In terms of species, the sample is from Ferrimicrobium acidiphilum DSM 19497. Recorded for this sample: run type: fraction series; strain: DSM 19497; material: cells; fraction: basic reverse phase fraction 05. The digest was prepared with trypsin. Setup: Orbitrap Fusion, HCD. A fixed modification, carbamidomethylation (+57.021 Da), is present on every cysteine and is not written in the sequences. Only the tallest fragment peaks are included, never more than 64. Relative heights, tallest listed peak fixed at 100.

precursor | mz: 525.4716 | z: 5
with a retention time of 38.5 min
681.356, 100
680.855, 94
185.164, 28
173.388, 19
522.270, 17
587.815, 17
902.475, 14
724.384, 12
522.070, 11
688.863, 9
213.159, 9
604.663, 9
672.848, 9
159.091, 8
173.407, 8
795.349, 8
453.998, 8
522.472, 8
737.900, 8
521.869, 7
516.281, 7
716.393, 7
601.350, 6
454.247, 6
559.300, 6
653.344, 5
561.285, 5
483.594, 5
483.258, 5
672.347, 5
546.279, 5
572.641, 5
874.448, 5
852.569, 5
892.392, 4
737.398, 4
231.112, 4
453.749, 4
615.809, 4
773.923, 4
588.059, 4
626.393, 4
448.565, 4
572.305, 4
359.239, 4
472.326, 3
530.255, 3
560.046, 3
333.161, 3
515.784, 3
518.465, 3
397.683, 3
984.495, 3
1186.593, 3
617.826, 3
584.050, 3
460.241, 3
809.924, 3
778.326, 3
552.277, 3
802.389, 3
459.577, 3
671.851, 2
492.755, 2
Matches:
1. QFNGVHEPPAVAAALHTLSHWNAR (high, 90%)
Modifications: none
Theoretical neutral mass: 2622.3204 Da
Precursor error: +0.5 ppm
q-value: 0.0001
Measured neutral mass: 2622.322 Da
Residues the ladder does not order: Q1-E7, P9-A10, T17-H20, W21-R24
Ion assignments: 159.091: immonium W, 333.161: b6-H2O 2+, 397.683: b7-H2O 2+, 459.577: y12 3+, 483.258: y13 3+, 483.594: y13 3+ iso1, 492.755: y8 2+, 516.281: y14 3+, 521.869: precursor-H2O 5+, 522.070: precursor-NH3 5+, 522.270: precursor-NH3 5+ iso1, 522.472: precursor-NH3 5+ iso2, 530.255: b10-H2O 2+, 546.279: y4, 552.277: y9-H2O 2+, 561.285: y9 2+, 572.305: y16 3+, 572.641: y16 3+ iso1, 604.663: y17 3+, 617.826: y10 2+, 653.344: y11 2+, 688.863: y12 2+, 724.384: y13 2+, 773.923: y14 2+, 795.349: b7-NH3, 892.392: b8-NH3, 984.495: y8
Probable co-eluting peptide: VIWGSKWDELLAR, charge 3, m/z 524.96; its peaks: 213.159: b2, 359.239: y3, 472.326: y4, 716.393: y6, 902.475: y7